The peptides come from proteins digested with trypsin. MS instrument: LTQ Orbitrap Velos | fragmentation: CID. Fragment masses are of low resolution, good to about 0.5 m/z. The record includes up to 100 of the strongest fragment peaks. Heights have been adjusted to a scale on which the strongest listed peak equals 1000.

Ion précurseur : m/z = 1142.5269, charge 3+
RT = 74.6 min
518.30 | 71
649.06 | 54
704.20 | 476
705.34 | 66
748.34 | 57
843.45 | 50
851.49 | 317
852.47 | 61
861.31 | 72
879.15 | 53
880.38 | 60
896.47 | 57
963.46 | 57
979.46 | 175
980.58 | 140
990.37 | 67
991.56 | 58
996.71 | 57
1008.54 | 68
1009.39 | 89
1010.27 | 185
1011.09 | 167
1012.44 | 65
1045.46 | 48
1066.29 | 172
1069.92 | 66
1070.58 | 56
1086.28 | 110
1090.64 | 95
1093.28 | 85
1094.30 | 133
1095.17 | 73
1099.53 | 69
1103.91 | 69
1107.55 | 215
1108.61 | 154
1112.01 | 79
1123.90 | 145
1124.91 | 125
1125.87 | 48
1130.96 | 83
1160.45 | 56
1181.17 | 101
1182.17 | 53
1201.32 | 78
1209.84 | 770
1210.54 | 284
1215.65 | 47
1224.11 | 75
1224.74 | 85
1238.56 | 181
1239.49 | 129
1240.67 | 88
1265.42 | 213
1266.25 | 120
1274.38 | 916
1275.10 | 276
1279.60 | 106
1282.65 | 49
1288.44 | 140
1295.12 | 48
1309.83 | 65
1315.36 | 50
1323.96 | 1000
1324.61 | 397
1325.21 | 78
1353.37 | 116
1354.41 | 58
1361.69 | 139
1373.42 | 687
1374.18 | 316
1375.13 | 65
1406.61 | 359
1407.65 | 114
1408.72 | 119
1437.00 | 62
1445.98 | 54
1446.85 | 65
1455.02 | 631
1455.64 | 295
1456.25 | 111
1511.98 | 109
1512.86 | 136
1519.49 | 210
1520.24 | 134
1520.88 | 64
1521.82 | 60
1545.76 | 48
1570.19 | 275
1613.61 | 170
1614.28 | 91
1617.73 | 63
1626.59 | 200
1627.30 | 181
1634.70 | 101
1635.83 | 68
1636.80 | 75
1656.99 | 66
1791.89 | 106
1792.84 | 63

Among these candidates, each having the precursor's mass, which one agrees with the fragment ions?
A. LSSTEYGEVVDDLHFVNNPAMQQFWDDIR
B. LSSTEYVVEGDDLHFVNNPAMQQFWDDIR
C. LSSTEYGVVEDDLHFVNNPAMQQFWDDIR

The answer is B.

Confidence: almost certain, 99%
Fragment assignments:
y5 704.20
y6 851.49
y7 979.46
y8 1107.55
y9 1238.56
y11 1406.61
y13 1634.70
y16++ 1009.39
y17++ 1066.29
y18++ 1123.90
y19++ 1181.17
y20++ 1209.84
y21++ 1274.38
y22++ 1323.96
y23++ 1373.42
y25++ 1519.49
y27++ 1613.61
y28++ 1656.99
b9 1008.54
b13 1408.72
b14 1545.76
b16 1791.89
b16++ 896.47
b18++ 1010.27
b22++ 1224.11
b23++ 1288.44
b24++ 1361.69
b26++ 1511.98
b28++ 1626.59
y24++ or b25++ 1455.02
y5 isotope 705.34
y6 isotope 852.47
y7 isotope 980.58
y8 isotope 1108.61
y9 isotope 1239.49
y11 isotope 1407.65
y13 isotope 1635.83
b16 isotope 1792.84